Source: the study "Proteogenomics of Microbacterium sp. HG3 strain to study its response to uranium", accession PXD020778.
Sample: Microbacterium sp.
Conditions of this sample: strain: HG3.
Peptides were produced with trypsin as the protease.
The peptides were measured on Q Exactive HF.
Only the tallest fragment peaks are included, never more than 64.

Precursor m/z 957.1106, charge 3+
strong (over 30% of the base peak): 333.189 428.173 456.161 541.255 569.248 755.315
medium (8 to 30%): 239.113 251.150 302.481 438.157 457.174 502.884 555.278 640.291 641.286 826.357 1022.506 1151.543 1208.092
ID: GC[Carbamidomethyl]THLADAPDC[Carbamidomethyl]ALIEAAERGELGETGR, 0.60
Precursor neutral mass: 2868.310 Da
Fragment annotation: 333.189 is y3 | 1022.506 is y19^2 | 456.161 is b4 | 569.248 is b5 | 640.291 is b6 | 755.315 is b7 | 826.357 is b8 | 438.157 is b4-18 | 428.173 is a4 | 541.255 is a5 | 239.113 is int(TH) | 251.150 is int(HL)